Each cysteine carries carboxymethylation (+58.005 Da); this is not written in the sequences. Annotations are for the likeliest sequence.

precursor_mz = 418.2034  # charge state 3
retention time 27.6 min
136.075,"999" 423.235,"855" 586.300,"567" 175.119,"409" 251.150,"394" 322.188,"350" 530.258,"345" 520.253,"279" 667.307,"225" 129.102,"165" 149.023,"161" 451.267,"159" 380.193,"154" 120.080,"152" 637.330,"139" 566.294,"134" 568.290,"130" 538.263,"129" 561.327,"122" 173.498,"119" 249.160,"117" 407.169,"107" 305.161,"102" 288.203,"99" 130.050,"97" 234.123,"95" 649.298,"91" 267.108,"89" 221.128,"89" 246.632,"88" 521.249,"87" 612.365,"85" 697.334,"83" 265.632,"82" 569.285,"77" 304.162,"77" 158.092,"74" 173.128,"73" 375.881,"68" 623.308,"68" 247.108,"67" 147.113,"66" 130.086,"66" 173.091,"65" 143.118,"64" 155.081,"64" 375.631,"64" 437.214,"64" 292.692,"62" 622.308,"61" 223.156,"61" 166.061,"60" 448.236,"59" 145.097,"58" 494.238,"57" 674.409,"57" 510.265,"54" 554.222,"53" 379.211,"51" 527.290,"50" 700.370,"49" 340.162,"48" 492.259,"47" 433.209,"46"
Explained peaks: 120.080: imm(F), 136.075: imm(Y), 158.092: y1-17, 175.119: y1, 223.156: a2, 251.150: b2, 267.108: int. HE, 305.161: y2-17, 322.188: y2, 380.193: b3, 423.235: y3, 437.214: b4, 510.265: a5, 520.253: b5-18, 538.263: b5, 568.290: y4-18, 586.300: y4, 649.298: b6-18, 667.307: b6, 697.334: y5-18
First choice: LHEGTEYTFR (confident)
PTMs: none | Chemical formula: C56H81N15O18 | Monoisotopic mass: 1251.5884 Da | Mass error: -0.0 ppm | Backbone bonds with an ion: 8 of 9 | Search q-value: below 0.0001 | Precursor neutral mass: 1251.588 Da | Order taken from the database: L1-H2

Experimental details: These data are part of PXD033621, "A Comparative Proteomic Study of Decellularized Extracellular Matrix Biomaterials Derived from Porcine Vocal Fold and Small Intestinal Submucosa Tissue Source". The sample material stems from Sus scrofa. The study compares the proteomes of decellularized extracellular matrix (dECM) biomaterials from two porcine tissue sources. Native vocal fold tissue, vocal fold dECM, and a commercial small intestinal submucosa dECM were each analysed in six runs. Proteolysis was carried out with trypsin. Acquired on Orbitrap Fusion.